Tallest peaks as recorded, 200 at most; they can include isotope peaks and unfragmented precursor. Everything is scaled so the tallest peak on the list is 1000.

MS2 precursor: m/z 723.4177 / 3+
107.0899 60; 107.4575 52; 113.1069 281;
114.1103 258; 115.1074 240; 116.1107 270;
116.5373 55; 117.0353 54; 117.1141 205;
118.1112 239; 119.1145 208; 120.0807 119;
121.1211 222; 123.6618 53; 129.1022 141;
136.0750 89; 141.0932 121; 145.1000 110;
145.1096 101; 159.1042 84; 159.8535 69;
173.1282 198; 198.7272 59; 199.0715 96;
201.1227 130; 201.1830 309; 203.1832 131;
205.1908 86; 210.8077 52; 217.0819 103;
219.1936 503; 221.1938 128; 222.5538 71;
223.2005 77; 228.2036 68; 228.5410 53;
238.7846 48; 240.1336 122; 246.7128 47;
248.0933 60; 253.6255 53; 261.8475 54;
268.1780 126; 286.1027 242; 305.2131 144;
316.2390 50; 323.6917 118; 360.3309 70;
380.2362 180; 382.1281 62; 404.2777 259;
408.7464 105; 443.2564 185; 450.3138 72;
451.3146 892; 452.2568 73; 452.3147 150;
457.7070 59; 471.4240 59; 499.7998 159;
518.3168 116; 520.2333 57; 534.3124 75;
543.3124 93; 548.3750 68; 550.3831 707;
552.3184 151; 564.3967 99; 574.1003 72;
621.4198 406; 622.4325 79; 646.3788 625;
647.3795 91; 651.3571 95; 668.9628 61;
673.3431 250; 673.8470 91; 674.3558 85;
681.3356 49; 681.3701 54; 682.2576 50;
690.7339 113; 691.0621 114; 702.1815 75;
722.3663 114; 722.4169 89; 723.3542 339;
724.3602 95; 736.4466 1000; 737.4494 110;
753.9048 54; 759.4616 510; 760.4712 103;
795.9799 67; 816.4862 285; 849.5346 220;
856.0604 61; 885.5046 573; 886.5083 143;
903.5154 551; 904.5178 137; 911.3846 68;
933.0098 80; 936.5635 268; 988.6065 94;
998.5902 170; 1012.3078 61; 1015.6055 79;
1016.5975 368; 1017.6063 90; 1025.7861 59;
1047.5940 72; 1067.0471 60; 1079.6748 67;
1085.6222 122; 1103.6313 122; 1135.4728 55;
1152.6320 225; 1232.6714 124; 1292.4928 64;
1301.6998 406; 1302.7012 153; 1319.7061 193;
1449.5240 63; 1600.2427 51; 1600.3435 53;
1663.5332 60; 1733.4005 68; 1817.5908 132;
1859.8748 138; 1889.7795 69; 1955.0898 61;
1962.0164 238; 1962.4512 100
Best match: (itraq8)-VNQIGSISESIDAVK(itraq8) (prob. 99%)
Modifications: an iTRAQ 8-plex tag on the N-terminus and an iTRAQ 8-plex tag on K15
Chemical formula: C80[13C]14H162N24[15N]2O31
Error: +0.1 ppm
Explained intensity: 58%
Precursor neutral mass: 2167.231 Da
Order not shown by the fragments: none
Assigned peaks:
* 736.4466 = y4
* 451.3146 = y1
* 550.3831 = y2
* 646.3788 = b3
* 885.5046 = b6-H2O
* 903.5154 = b6
* 759.4616 = b4
* 621.4198 = y3
* 1301.6998 = b10-H2O
* 1016.5975 = b7
* 816.4862 = b5
* 113.1069 = reporter
* 116.1107 = reporter
* 936.5635 = y6
* 404.2777 = b1
* 114.1103 = reporter
* 115.1074 = reporter
* 118.1112 = reporter
* 1152.6320 = y8
* 121.1211 = reporter
* 849.5346 = y5
* 119.1145 = reporter
* 117.1141 = reporter
* 173.1282 = SI-CO internal
* 1319.7061 = b10
* 998.5902 = b7-H2O
* 1302.7012 = b10-H2O isotope
* 452.3147 = y1 isotope
* 305.2131 = tag ion
* 886.5083 = b6-H2O isotope
* 904.5178 = b6 isotope
* 201.1227 = SI internal
* 1232.6714 = b9
* 1103.6313 = b8
* 1085.6222 = b8-H2O
* 518.3168 = b2
* 737.4494 = y4 isotope
* 217.0819 = SE internal
* 760.4712 = b4 isotope
* 199.0715 = SE-H2O internal
* 988.6065 = a7
* 647.3795 = b3 isotope
* 1017.6063 = b7 isotope
* 622.4325 = y3 isotope
* 1047.5940 = y7-H2O

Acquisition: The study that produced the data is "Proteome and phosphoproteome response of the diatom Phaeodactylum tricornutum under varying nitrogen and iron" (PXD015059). Taxonomy: Phaeodactylum tricornutum. The sample: material: cells; fraction: fraction 1. Instrument | LTQ Orbitrap Velos.